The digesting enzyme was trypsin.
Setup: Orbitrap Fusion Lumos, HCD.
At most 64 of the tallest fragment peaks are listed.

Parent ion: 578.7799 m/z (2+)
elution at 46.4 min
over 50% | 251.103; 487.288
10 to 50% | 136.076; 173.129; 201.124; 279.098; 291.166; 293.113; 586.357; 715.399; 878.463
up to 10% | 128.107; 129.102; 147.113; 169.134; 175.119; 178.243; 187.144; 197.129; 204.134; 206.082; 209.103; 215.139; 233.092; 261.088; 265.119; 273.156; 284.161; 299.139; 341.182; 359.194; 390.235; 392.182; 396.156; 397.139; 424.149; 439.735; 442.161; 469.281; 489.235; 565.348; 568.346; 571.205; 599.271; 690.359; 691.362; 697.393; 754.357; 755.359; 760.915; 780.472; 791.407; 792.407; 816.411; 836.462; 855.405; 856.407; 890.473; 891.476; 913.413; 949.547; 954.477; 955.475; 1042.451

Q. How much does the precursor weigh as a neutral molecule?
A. The m/z less the proton mass (1.00728), all multiplied by 2, is 1155.545 Da.

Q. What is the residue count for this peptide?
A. 10 residues in total.

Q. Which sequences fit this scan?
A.
* DYYEVPVSGK: 0.99

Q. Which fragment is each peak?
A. y(1) 147.113 | y(2) 204.134 | y(3) 291.166 | y(4) 390.235 | y(5) 487.288 | y(6) 586.357 | y(7) 715.399 | y(8) 878.463 | y(8) 2+ 439.735 | b(2) 279.098 | b(3) 442.161 | b(4) 571.205 | y(1)-H2O 129.102 | y(3)-H2O 273.156 | y(5)-H2O 469.281 | y(6)-H2O 568.346 | y(7)-H2O 697.393 | b(2)-H2O 261.088 | b(3)-H2O 424.149 | a(2) 251.103 | internal VP-CO 169.134 | internal VP 197.129 | internal YE-CO 265.119 | internal PVS 284.161 | internal YE 293.113 | internal PVSG 341.182 | internal YEV 392.182 | internal YEVP 489.235 | immonium Y 136.076

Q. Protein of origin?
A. 4Fe-4S ferredoxin, iron-sulfur binding protein (Moth_1109, Q2RJG6), residues 122 to 131; it is shared, with other genes numbering 1.